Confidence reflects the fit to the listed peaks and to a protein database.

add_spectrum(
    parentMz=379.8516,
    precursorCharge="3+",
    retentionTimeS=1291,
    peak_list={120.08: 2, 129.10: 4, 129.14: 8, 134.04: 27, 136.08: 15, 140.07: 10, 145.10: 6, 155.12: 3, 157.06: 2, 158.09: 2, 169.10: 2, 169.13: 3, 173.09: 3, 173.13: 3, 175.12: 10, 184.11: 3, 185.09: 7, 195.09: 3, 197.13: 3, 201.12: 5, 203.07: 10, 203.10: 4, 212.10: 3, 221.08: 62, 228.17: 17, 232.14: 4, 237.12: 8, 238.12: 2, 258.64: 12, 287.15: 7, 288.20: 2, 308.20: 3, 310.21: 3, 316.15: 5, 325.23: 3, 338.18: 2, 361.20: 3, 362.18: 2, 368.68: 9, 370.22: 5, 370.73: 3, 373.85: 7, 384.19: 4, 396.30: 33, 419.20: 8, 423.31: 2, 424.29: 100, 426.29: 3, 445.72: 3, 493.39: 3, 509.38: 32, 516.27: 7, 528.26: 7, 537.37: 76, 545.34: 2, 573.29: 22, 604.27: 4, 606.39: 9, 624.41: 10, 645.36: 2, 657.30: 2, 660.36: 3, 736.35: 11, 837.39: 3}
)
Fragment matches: 120.08 imm. F, 136.08 imm. Y, 158.09 y1-NH3, 175.12 y1, 212.10 b2-H2O, 232.14 y2, 258.64 y4^2, 287.15 y5^2, 362.18 y3-NH3, 368.68 y6^2, 373.85 parent-H2O^3, 384.19 b4-H2O, 419.20 y7^2, 445.72 y8-H2O^2, 516.27 y4, 573.29 y5, 604.27 b6-H2O, 736.35 y6, 837.39 y7
Ranking: {"QTATYGHFGR": "99%"}
Elemental formula: C50H72N16O15
Error: -2.9 ppm
Share of listed intensity explained: 21%
Bonds covered: 6 of 9
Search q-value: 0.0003
Order taken from the database: Q1-A3, H7-F8

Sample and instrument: The digest was prepared with trypsin. Setup: LTQ Orbitrap Elite, HCD.